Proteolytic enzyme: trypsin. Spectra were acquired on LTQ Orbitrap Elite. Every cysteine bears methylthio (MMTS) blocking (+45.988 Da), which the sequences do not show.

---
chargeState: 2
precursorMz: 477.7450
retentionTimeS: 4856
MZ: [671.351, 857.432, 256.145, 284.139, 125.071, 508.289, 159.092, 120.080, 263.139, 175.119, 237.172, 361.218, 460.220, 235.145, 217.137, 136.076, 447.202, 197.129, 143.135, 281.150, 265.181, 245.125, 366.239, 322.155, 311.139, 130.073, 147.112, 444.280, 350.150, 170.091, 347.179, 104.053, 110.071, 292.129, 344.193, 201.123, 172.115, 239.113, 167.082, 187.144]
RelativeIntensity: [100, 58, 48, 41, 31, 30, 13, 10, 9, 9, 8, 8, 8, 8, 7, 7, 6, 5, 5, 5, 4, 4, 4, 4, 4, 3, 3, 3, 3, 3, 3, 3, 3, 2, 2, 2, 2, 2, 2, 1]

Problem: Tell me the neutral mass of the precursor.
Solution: 953.475 Da, i.e. (m/z − 1.00728) × 2.

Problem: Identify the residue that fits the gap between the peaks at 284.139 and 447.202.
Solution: That is a gap of 163.063, so it matches tyrosine (Y) (residue mass 163.063).

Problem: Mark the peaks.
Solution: y5 = 671.351 | y6 = 857.432 | a2 = 256.145 | b2 = 284.139 | y4 = 508.289 | immonium W = 159.092 | immonium F = 120.080 | y1 = 175.119 | y3 = 361.218 | immonium Y = 136.076 | b3 = 447.202 | y2-NH3 = 245.125 | int(WY-CO) = 322.155 | int(YF) = 311.139 | int(WY) = 350.150 | y3-NH3 = 344.193

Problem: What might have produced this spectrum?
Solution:
1. PWYFVSR (99%)

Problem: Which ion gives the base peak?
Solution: The identity of the m/z 671.351 peak is y5: the last 5 residues (YFVSR), charge 1+.

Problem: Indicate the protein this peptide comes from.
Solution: Uncharacterized protein (POCTA_138.1.T0090058, A0A8S1SCR8, Paramecium octaurelia), residues 331 to 337 (shared; other genes: 15).

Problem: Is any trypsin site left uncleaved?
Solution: It has none.

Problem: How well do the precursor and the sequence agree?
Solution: That is an error of -0.5 ppm, since the calculated m/z is 477.7452.